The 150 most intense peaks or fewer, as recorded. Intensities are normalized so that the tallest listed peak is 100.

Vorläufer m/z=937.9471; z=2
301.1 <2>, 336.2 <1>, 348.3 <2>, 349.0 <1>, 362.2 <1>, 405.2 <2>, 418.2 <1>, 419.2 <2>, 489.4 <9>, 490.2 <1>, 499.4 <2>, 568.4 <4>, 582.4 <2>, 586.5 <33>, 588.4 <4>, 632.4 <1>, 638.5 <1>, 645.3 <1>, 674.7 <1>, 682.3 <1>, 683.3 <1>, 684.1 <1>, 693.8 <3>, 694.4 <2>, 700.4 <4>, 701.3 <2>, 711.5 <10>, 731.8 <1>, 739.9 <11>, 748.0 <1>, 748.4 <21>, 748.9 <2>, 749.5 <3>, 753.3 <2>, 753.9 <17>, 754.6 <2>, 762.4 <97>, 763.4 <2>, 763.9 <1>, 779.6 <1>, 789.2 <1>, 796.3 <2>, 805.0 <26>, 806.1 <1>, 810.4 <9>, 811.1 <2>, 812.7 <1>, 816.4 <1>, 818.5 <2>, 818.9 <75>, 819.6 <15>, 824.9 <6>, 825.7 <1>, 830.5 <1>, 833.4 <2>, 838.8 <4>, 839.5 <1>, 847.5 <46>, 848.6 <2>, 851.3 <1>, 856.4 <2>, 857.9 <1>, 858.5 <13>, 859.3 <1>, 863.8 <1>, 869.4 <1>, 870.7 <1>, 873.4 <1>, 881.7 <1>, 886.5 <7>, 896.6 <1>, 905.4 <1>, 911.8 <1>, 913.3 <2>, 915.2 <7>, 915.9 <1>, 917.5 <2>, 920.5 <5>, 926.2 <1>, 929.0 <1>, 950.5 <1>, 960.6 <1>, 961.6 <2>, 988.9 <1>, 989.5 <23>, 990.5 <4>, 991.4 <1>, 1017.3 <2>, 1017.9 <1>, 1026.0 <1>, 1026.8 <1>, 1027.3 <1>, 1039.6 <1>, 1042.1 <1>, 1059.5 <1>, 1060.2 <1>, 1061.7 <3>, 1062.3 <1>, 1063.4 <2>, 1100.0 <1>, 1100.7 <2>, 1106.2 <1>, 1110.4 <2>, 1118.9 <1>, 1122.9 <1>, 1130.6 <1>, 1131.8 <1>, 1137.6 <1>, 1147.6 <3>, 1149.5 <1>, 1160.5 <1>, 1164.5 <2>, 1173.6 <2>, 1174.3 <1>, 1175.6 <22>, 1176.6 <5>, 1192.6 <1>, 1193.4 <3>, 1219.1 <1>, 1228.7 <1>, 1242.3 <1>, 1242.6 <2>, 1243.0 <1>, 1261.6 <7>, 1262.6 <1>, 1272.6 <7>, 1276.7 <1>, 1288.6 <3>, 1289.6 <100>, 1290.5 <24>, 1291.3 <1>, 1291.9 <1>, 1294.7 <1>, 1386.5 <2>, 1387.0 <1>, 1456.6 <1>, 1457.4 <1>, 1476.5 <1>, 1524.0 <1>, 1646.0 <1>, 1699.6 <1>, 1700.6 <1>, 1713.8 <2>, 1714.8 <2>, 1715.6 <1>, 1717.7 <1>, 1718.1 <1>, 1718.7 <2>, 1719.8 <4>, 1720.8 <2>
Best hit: [+304.2071]-NYEFMWNPHLGY (prob. 99%)
Precursor error: +0.8 ppm
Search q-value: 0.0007
Source protein: Creatine kinase B-type (Ckb, Q04447)
Taxon: Mus musculus
Neutral mass: 1873.880 Da
Peptide ends: one end was not made by the enzyme
Order taken from the database: Y2-E3
Interpreted peaks:
m/z 489.4: y4
m/z 586.5: y5 +P
m/z 700.4: y6 +N
m/z 886.5: y7 +W
m/z 1164.5: y9 +FM
m/z 419.2: b1 +[+304.2071]-N
m/z 711.5: b3 +YE
m/z 858.5: b4 +F
m/z 989.5: b5 +M
m/z 1175.6: b6 +W
m/z 1289.6: b7 +N
m/z 762.4: b9^2 +PH
m/z 818.9: b10^2 +L
m/z 847.5: b11^2 +G
m/z 568.4: y5-H2O
m/z 1272.6: b7-NH3
m/z 1261.6: a7
m/z 701.3: y6 isotope
m/z 990.5: b5 isotope
m/z 1176.6: b6 isotope
m/z 1290.5: b7 isotope

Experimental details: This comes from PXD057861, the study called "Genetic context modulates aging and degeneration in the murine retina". Species of origin: Mus musculus. Sample conditions: material: retina; mixed conditions: nine mouse strains at 4, 12 and 18 months, both sexes, plus pooled carrier channel. The proteins underwent trypsin digestion. Fragmentation was carried out by CID, with Orbitrap Eclipse as the instrument. Expect fragment mass errors of up to 0.5 m/z.